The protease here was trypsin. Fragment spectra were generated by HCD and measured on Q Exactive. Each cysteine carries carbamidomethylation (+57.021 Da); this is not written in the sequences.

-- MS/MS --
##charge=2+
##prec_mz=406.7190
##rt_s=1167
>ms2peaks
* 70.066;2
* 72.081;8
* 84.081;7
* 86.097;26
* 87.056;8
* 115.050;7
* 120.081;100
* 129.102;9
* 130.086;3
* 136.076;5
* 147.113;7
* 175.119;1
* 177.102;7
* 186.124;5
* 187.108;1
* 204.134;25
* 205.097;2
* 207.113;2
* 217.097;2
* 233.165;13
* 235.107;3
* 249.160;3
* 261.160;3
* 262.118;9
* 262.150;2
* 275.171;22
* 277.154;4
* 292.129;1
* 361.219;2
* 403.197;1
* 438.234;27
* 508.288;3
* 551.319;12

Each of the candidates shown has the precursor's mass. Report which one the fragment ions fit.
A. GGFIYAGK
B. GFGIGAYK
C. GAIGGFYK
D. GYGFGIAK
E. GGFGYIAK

A, GGFIYAGK. b and y ions that find a matching peak: 7 for A, 5 for B, 1 for C, 1 for D and 4 for E.

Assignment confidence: 99%
Fragment annotation:
147.113 y1
204.134 y2
275.171 y3
438.234 y4
551.319 y5
115.050 b2
262.118 b3
129.102 y1-H2O
130.086 y1-NH3
186.124 y2-H2O
187.108 y2-NH3
87.056 a2
177.102 GF-CO internal
205.097 GF internal
207.113 YA-CO internal
233.165 FI-CO internal
235.107 YA internal
249.160 IY-CO internal
261.160 FI internal
277.154 IY internal
292.129 YAG internal
84.081 immonium K-NH3
86.097 immonium L/I
120.081 immonium F
136.076 immonium Y